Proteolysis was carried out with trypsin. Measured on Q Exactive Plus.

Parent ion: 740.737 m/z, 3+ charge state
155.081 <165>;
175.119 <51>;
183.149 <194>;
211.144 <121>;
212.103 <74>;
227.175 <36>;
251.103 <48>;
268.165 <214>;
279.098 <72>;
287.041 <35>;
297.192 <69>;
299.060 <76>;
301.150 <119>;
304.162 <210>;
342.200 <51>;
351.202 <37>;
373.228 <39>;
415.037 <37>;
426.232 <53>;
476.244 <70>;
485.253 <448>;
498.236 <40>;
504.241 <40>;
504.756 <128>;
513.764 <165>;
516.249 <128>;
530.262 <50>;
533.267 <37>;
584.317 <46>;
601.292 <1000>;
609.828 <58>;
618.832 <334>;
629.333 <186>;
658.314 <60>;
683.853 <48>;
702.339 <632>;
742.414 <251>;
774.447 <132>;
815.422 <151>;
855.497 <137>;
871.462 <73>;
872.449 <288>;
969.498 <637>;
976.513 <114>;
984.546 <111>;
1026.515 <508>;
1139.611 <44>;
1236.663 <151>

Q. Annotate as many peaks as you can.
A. 175.119 y1+; 304.162 y2+; 504.241 y4+; 601.292 y5+; 301.150 y5++; 702.339 y6+; 815.422 y7+; 872.449 y8+; 969.498 y9+; 485.253 y9++; 1026.515 y10+; 513.764 y10++; 1139.611 y11+; 1236.663 y12+; 618.832 y12++; 516.249 b5+; 629.333 b6+; 742.414 b7+; 855.497 b8+; 984.546 b9+; 476.244 y9-H2O++; 504.756 y10-H2O++; 609.828 y12-H2O++; 498.236 b5-H2O+; 155.081 int(GP); 183.149 int(PL-CO); 211.144 int(PL); 212.103 int(GPG); 227.175 int(LL); 268.165 int(PLG); 342.200 int(DLL)

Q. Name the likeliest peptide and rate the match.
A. LGMVDLLIEPLGPGLTPAEER
Estimated probability: 99%
Alternatives: none

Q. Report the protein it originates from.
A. Trifunctional enzyme subunit alpha, mitochondrial (NEZAVI_LOCUS6048, A0A9P0H5L4), residues 213 to 233.

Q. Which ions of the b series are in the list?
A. b5, b6, b7, b8 and b9.

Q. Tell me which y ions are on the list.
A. y1, y2, y4, y5, y6, y7, y8, y9, y10, y11 and y12.

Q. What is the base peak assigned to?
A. The identity of the m/z 601.292 peak is y5+: the last 5 residues (PAEER), charge 1+.